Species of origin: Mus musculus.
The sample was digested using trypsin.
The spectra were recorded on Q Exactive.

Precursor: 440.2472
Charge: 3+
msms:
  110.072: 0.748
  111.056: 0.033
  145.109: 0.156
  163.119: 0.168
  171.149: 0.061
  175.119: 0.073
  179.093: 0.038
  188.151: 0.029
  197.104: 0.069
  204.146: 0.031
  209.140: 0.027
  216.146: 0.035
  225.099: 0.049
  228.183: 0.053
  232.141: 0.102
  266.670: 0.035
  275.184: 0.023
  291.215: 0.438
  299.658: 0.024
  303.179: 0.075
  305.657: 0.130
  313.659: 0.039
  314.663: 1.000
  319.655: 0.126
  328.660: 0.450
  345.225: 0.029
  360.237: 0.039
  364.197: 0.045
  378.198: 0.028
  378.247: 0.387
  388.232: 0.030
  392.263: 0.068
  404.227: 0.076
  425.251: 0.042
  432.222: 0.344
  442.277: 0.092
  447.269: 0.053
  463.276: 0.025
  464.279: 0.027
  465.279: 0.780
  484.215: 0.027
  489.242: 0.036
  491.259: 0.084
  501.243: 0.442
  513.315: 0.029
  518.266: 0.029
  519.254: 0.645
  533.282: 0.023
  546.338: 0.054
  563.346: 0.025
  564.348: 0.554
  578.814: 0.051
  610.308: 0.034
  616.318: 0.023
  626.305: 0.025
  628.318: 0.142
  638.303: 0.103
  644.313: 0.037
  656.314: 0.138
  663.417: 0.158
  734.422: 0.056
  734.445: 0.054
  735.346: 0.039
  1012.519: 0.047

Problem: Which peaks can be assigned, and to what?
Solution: [(465.279, "y3"), (110.072, "imm(H)"), (519.254, "b4"), (564.348, "y4"), (328.660, "b5++"), (501.243, "b4-H2O"), (291.215, "y1"), (378.247, "y2"), (432.222, "b3"), (663.417, "y5"), (145.109, "tag ion"), (628.318, "a5"), (656.314, "b5"), (319.655, "b5-H2O++"), (638.303, "b5-H2O"), (232.141, "b1"), (491.259, "a4"), (404.227, "a3"), (303.179, "b2"), (197.104, "internal SH-CO"), (546.338, "y4-H2O"), (447.269, "y3-H2O"), (225.099, "internal SH"), (360.237, "y2-H2O"), (204.146, "a1"), (378.198, "b6++"), (275.184, "a2")]

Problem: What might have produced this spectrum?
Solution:
  [iTRAQ4plex]-SAESHVVSSK[iTRAQ4plex] (90%)